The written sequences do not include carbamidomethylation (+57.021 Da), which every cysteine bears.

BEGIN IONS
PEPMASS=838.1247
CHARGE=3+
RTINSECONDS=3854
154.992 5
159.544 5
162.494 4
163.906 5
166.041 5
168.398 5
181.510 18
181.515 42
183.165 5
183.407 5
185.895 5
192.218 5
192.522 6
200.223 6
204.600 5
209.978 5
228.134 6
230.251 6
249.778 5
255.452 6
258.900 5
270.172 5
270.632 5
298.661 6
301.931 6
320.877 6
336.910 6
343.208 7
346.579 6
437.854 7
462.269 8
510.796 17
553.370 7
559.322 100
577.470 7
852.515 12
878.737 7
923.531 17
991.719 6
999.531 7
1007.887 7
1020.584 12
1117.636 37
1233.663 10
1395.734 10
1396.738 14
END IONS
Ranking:
1. QVVLLLDALDEADPPPALVEAPAR, fairly confident
Modifications: none; Molecular formula: C113H186N28O36; Matched intensity: 50%; Bonds covered: 7 of 23; Protein match: Nephrocystin 3-like N-terminal domain-containing protein (CHLRE_01g039500v5, A0A2K3E799); Residues: 441-464
Peak annotations: 343.208 -> y3, 923.531 -> y9, 462.269 -> y9(2+), 1020.584 -> y10, 510.796 -> y10(2+), 1117.636 -> y11, 559.322 -> y11(2+), 228.134 -> b2, 553.370 -> b5, 852.515 -> b8, 1395.734 -> b13, 1396.738 -> b13 iso1

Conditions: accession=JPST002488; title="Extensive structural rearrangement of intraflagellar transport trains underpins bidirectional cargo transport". The biological source of the sample is Chlamydomonas reinhardtii. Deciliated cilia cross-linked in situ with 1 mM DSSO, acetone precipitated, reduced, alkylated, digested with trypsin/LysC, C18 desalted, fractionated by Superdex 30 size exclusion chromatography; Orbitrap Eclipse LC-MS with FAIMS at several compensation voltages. Experimental condition: strain: CC-4422 (dhc1b-3, mt+); genotype: dhc1b-3 temperature-sensitive dynein-2 heavy chain mutant; material: cilia; treatment: 34 °C for 10 hours, in situ DSSO cross-linking; medium: Tris-acetate-phosphate (TAP); extract: DSSO cross-linked peptides, size exclusion chromatography fraction; fraction: SEC A3. Proteins were subjected to digestion with trypsin. MS/MS acquired on Orbitrap Eclipse.